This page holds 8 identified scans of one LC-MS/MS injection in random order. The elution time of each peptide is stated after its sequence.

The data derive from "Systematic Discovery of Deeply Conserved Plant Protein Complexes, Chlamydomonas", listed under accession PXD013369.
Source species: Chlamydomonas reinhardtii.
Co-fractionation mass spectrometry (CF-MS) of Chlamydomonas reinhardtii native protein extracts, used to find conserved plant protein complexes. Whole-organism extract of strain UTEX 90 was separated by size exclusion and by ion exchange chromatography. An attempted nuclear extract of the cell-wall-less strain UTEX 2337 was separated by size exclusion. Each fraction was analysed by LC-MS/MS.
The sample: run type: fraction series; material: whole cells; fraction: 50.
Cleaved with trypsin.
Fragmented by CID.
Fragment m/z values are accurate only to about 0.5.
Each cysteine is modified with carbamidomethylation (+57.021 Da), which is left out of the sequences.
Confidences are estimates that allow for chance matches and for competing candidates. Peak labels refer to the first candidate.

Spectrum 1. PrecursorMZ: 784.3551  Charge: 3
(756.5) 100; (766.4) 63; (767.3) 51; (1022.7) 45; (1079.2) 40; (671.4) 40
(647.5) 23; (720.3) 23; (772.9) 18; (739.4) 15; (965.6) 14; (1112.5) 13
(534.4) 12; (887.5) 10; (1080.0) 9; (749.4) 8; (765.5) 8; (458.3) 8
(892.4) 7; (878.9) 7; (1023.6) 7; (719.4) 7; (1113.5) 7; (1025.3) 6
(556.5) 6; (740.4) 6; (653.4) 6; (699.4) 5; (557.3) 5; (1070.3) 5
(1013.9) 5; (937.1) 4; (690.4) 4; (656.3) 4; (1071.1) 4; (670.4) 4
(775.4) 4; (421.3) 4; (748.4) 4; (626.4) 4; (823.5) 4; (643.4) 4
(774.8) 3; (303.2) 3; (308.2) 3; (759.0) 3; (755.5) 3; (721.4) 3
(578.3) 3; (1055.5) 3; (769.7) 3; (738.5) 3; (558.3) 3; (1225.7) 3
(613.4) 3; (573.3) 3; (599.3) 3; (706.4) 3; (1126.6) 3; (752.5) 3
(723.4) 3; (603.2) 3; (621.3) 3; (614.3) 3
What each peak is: 303.2 y3 +AGR, 690.4 y7, 892.4 y9 +SD, 1055.5 y10 +Y, 1112.5 y11 +G, 1225.7 y12 +I, 613.4 y12++, 759.0 y14++ +CM, 823.5 y15++ +E, 887.5 y16++ +Q, 937.1 y17++ +V, 965.6 y18++ +G, 1022.7 y19++ +N, 1079.2 y20++ +I, 308.2 b3 +GHI, 578.3 b6 +NGV, 706.4 b7 +Q, 1126.6 b10 +ECM, 1113.5 y11 13C
Candidate sequences:
  GHINGVQECMIGYSDSGKDAGR - 0.99
Retention time: 29.7 min

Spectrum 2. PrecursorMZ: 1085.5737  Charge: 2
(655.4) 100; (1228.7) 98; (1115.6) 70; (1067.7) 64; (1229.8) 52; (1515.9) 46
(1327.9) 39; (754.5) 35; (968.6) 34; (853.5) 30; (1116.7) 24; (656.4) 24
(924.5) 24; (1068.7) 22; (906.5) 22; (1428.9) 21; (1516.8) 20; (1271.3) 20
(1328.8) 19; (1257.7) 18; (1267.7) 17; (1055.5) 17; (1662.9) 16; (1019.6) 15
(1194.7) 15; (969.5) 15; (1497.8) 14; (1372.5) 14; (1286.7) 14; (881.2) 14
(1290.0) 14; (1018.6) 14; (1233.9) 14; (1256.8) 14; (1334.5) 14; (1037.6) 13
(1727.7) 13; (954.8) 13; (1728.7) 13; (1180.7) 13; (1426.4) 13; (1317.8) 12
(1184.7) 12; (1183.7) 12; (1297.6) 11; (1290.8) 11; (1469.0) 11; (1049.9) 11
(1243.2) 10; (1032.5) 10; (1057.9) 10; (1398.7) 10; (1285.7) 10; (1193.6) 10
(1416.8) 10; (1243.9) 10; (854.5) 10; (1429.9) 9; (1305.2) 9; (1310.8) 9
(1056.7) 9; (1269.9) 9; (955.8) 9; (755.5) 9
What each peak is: 655.4 y5, 754.5 y6 +V, 853.5 y7 +V, 968.6 y8 +D, 1115.6 y9 +F, 1228.7 y10 +I, 1327.9 y11 +V, 1428.9 y12 +T, 1515.9 y13 +S, 1662.9 y14 +F, 1055.5 b10, 1317.8 b12 +FD, 1416.8 b13 +V, 1310.8 y11-NH3, 924.5 b9-H2O, 1037.6 b10-H2O, 1184.7 b11-H2O, 1398.7 b13-H2O, 656.4 y5 13C, 755.5 y6 13C, 854.5 y7 13C, 969.5 y8 13C, 1056.7 b10 13C, 1116.7 y9 13C, 1229.8 y10 13C, 1328.8 y11 13C, 1429.9 y12 13C, 1516.8 y13 13C
Candidate sequences:
  SGLSYFSTVIFDVVPVFHR - 0.99
Retention time: 61.3 min

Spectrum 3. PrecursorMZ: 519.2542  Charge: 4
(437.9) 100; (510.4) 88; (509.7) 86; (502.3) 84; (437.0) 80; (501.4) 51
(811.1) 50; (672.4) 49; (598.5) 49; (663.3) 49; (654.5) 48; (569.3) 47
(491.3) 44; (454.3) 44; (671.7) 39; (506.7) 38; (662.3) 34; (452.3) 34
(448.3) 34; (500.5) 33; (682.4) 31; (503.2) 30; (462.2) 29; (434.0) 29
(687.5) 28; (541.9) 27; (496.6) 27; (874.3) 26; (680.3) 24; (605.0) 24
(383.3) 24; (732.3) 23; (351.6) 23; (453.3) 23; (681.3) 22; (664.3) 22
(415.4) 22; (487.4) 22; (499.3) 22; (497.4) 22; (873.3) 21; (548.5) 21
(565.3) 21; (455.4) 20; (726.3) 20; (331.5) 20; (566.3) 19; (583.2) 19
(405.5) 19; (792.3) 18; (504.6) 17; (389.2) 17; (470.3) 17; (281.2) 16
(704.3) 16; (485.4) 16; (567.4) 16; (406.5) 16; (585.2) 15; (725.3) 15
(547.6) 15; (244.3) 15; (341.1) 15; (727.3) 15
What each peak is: 454.3 y4, 569.3 y5 +D, 732.3 y6 +Y, 682.4 y11++, 583.2 b5, 541.9 b9++, 598.5 b10++ +L, 671.7 b11++ +F, 811.1 b13++ +YD, 383.3 y3 or b3
Candidate sequences:
  RPEEAKPNCLFYDAAHR - 0.99
Retention time: 25.4 min

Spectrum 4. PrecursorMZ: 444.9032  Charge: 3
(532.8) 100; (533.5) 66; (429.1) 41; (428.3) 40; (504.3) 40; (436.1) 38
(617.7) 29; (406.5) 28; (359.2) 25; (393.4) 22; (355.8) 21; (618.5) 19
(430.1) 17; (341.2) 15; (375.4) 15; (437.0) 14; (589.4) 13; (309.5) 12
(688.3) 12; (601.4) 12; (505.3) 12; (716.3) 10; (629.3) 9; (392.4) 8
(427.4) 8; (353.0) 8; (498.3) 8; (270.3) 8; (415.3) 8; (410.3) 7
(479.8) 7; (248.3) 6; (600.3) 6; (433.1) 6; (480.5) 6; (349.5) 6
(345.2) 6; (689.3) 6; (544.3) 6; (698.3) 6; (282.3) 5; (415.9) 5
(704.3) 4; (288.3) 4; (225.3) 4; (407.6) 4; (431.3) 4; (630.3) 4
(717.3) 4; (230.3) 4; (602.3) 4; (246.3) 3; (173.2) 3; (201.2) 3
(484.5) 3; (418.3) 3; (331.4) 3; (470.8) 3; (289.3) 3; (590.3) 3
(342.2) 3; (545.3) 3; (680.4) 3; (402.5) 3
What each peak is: 246.3 y2 +AR, 375.4 y3 +E, 504.3 y4 +E, 309.5 y5++ +L, 704.3 y6 +S, 353.0 y6++, 418.3 y7++ +M, 498.3 b4, 629.3 b5 +M, 716.3 b6 +S, 341.2 a3, 505.3 y4 13C, 630.3 b5 13C, 717.3 b6 13C
Candidate sequences:
  RVLEMSLEEAR - 0.99
Retention time: 31.8 min

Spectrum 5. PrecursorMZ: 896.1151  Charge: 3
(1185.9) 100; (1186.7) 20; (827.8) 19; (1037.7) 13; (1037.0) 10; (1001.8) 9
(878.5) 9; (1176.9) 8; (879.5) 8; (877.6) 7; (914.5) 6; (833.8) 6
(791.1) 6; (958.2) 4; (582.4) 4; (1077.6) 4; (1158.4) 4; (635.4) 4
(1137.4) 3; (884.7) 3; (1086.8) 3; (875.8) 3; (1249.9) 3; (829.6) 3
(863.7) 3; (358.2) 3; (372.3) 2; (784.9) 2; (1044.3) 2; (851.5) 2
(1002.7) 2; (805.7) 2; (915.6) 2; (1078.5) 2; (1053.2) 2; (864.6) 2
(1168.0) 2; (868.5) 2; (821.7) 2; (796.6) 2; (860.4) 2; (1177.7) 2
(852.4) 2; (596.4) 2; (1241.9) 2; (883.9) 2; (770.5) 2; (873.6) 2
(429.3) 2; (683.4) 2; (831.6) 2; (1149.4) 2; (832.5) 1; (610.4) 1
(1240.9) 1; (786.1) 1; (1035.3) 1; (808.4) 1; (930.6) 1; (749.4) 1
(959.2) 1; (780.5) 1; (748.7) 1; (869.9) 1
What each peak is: 372.3 y4, 582.4 y6 +PL, 914.5 y10, 1077.6 y11 +Y, 958.2 y19++, 1001.8 y20++ +S, 1037.0 y21++ +A, 1086.8 y22++ +V, 1137.4 y23++ +T, 1185.9 y24++ +P, 1249.9 y25++ +Q, 805.7 b16++, 1053.2 b21++, 1176.9 y24-H2O++, 827.8 y25-H2O+++ or y25-NH3+++, 915.6 y10 13C, 1078.5 y11 13C
Candidate sequences:
  TSQPTVASGSISHQDLYSGSTPLPAGK - 0.99
Retention time: 38.5 min

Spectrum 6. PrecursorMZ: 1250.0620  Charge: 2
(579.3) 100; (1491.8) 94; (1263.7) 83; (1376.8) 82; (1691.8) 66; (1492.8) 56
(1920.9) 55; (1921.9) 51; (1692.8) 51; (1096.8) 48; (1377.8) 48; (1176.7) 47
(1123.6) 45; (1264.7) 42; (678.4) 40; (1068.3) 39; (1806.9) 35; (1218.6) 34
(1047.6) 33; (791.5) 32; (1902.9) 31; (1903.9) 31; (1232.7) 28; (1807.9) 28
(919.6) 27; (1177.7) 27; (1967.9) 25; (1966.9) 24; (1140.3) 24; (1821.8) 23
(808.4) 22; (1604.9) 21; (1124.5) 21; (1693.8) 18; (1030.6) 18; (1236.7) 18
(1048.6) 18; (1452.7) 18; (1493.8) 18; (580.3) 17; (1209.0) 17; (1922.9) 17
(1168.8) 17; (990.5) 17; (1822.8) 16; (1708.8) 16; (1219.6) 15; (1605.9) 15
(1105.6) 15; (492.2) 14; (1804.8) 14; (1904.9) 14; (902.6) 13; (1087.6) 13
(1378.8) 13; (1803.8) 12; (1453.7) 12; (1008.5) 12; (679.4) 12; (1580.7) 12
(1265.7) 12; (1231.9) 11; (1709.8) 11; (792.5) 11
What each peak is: 492.2 y4, 579.3 y5 +S, 678.4 y6 +V, 791.5 y7 +L, 919.6 y8 +Q, 1047.6 y9 +Q, 1176.7 y10 +E, 1263.7 y11 +S, 1376.8 y12 +L, 1491.8 y13 +D, 1604.9 y14 +L, 1691.8 y15 +S, 1806.9 y16 +D, 1966.9 y17 +C, 1068.3 y19++ +PA, 1096.8 y20++ +G, 1140.3 y21++ +S, 1168.8 y22++ +G, 808.4 b8, 1008.5 b10 +SL, 1123.6 b11 +D, 1236.7 b12 +L, 1452.7 b14 +SE, 1580.7 b15 +Q, 1708.8 b16 +Q, 1821.8 b17 +L, 1920.9 b18 +V, 902.6 y8-NH3, 1030.6 y9-NH3, 1087.6 y20-H2O++, 990.5 b10-H2O, 1218.6 b12-H2O, 1803.8 b17-H2O, 1902.9 b18-H2O, 580.3 y5 13C, 679.4 y6 13C, 792.5 y7 13C, 1048.6 y9 13C, 1124.5 b11 13C, 1177.7 y10 13C, 1219.6 b12-H2O 13C, 1264.7 y11 13C, 1377.8 y12 13C, 1453.7 b14 13C, 1492.8 y13 13C, 1605.9 y14 13C, 1692.8 y15 13C, 1709.8 b16 13C, 1807.9 y16 13C, 1822.8 b17 13C, 1903.9 b18-H2O 13C, 1921.9 b18 13C, 1967.9 y17 13C
Candidate sequences:
  YGSGPACDSLDLSEQQLVSCANK - 0.99
Retention time: 48.5 min

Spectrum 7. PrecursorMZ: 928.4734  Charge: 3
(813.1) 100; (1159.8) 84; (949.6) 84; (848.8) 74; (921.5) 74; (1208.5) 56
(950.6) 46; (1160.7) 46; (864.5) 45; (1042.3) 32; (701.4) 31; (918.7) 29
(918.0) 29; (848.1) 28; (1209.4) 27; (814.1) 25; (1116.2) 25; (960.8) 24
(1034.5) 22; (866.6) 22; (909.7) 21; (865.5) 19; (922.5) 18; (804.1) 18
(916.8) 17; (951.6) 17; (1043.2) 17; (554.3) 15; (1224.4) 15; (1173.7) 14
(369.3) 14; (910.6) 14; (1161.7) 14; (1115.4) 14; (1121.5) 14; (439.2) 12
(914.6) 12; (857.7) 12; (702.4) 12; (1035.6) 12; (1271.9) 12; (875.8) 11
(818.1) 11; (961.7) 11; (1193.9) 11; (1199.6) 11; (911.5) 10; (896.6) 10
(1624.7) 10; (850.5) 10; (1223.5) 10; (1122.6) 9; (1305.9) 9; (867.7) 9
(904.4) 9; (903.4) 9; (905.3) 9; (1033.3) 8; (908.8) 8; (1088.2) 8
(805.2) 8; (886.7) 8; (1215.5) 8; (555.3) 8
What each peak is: 439.2 y3 +TYR, 554.3 y4 +D, 701.4 y5 +F, 864.5 y6 +Y, 921.5 y7 +G, 1034.5 y8 +L, 1121.5 y9 +S, 1208.5 y10 +S, 1624.7 y14, 813.1 y14++, 918.0 y16++ +PI, 1215.5 y22++, 1271.9 y23++ +L, 850.5 b9, 949.6 b10 +V, 1159.8 b12 +PI, 875.8 b18++, 960.8 b20++ +LG, 1042.3 b21++ +Y, 1223.5 b24++ +FDT, 903.4 y7-H2O, 904.4 y7-NH3, 866.6 b18-H2O++, 1033.3 b21-H2O++, 1115.4 y20++ or b22++, 702.4 y5 13C, 865.5 y6 13C, 922.5 y7 13C, 950.6 b10 13C, 1035.6 y8 13C, 1122.6 y9 13C, 1160.7 b12 13C, 1209.4 y10 13C
Candidate sequences:
  VAALSITHGVPIPSMTSSLGYFDTYR - 0.99
Retention time: 55.0 min

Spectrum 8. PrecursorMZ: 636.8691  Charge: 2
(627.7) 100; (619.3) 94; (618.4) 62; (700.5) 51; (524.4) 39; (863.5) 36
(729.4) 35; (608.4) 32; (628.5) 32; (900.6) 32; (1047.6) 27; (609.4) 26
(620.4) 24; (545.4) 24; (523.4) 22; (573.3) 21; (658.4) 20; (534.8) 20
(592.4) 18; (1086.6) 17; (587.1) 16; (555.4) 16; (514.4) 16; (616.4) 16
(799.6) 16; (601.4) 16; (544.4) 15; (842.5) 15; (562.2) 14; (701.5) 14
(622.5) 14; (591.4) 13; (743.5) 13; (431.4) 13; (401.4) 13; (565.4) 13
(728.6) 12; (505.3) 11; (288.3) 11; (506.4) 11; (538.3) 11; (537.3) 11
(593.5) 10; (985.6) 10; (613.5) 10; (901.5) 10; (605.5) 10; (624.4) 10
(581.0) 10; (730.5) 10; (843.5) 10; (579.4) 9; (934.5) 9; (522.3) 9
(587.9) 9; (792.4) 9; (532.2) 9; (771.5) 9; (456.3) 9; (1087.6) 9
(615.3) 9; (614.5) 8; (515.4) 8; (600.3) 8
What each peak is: 288.3 y2 +LR, 401.4 y3 +L, 514.4 y4 +L, 700.5 y5 +W, 799.6 y6 +V, 900.6 y7 +T, 1086.6 y9 +GE, 573.3 b6, 985.6 b9 +WLL, 456.3 b5-H2O, 555.4 b6-H2O, 627.7 parent-H2O++, 701.5 y5 13C, 901.5 y7 13C, 1087.6 y9 13C
Candidate sequences:
  VSGETVWLLLR - 0.99
Retention time: 54.8 min